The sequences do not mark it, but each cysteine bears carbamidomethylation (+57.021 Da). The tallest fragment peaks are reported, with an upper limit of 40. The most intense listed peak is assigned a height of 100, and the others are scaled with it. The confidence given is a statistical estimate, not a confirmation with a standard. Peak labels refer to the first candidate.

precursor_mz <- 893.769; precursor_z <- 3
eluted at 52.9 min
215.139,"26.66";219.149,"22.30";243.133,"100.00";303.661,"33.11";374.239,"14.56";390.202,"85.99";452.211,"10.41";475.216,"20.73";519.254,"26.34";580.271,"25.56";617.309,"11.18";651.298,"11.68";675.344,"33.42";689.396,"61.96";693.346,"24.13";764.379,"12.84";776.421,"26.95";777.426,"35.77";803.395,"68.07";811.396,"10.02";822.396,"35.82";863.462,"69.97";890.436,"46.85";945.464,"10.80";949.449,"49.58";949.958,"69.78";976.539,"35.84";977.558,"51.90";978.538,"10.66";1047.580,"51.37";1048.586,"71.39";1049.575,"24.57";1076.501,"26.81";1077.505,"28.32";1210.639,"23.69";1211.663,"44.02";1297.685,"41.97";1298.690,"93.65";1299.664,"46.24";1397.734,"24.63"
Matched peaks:
390.202	y4
519.254	y5
675.344	y7
803.395	y9
890.436	y10
1076.501	y11
949.449	y18++
651.298	y13-NH3++
693.346	b6-H2O
764.379	b7-H2O
452.211	int PPEQ
580.271	int PPEQQ
949.958	y18++ isotope
1077.505	y11 isotope
Peptide call: LFTMFAAPPEQQLEWSGAGVEGASR
Reliability: strong
Molecular formula: C120H179N31O37S | Matched intensity: 34% | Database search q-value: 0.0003 | Protein match: Leucine--tRNA ligase (leuS, A0ABN5CYG0) | Residues: 649-673
Probably mixed in: LEFVSYALSSPAFNIK, charge 2, m/z 893.48; its peaks: b2 243.133, y3 374.239, y6 689.396, y7 776.421, y8 863.462, y9 976.539, y10 1047.580, y11 1210.639

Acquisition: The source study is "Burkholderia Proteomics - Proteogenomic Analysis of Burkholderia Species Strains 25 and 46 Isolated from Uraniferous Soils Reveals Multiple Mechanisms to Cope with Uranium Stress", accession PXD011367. The sample was sourced from Burkholderia sp. H5.7(2011). The sample: strain: SRS-46; genome: SAMN08567954; material: cells; treatment: untreated (no uranium); dose: 0 µM uranium; time: 1 day; medium: 4 M medium with 0.04% yeast extract. For digestion, trypsin was used. Mass spectrometer used: Q Exactive.